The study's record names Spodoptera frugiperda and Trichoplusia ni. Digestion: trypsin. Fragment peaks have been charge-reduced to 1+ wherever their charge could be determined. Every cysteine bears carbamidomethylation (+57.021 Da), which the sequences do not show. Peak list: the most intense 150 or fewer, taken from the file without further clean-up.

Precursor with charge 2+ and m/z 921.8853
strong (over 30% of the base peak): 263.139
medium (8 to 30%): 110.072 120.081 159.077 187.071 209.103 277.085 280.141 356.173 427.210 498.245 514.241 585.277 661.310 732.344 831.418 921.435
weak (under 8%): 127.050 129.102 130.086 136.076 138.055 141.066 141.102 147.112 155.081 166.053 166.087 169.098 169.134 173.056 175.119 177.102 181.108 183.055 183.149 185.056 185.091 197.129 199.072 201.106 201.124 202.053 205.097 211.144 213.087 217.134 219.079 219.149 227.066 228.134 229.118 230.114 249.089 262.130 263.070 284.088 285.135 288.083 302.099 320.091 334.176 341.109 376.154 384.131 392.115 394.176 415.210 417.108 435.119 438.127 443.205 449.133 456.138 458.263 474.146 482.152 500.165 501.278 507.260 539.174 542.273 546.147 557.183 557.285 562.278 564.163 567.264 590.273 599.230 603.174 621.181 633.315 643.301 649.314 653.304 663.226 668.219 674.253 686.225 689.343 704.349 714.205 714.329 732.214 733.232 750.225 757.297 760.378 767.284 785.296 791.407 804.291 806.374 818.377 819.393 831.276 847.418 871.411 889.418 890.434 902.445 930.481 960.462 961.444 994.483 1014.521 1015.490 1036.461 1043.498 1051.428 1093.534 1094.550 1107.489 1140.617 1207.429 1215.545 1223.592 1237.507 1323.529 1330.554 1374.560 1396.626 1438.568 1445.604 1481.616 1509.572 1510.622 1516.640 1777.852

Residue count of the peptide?
17 amino acid residues.

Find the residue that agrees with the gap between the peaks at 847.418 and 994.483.
The spacing of 147.065 matches phenylalanine (F), whose residue mass is 147.068.

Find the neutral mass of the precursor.
Using (m/z − 1.00728) × 2, the mass is 1841.756 Da.

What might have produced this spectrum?
GEDGDM(ox)EVFSAFHAAPF
Chance of being right: 99%

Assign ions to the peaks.
y1 +F at 166.087, y2 +P at 263.139, y3 +A at 334.176, y5 +HA at 542.273, y6 +F at 689.343, y7 +A at 760.378, y8 +S at 847.418, y9 +F at 994.483, y10 +V at 1093.534, b2 +GE at 187.071, b3 +D at 302.099, b5 +GD at 474.146, b6 +M(ox) at 621.181, b7 +E at 750.225, b13 at 1438.568, y8-H2O^2+ at 415.210, b3-H2O at 284.088, b4-H2O at 341.109, b5-H2O at 456.138, b6-CH4SO at 557.183, b6-H2O at 603.174, b7-CH4SO at 686.225, b7-H2O at 732.214, b8-CH4SO at 785.296, b8-H2O at 831.276, b12-CH4SO at 1237.507, b13-CH4SO at 1374.560, b14-CH4SO at 1445.604, b15-CH4SO at 1516.640, a2 at 159.077, int(HAA) at 280.141, int(DGD) at 288.083, int(GDM(ox)) at 320.091, int(AFH) at 356.173, int(M(ox)EV) at 376.154, int(DM(ox)E) at 392.115, int(AFHA) at 427.210, int(DGDM(ox)) at 435.119, int(SAFH) at 443.205, int(GDM(ox)E) at 449.133, imm(H) at 110.072, imm(F) at 120.081

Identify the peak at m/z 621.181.
The ion b6 gives the peak at m/z 621.181; it corresponds to the first 6 residues (GEDGDM), charge 1+.

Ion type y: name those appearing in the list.
y1, y2, y3, y5, y6, y7, y8, y9 and y10.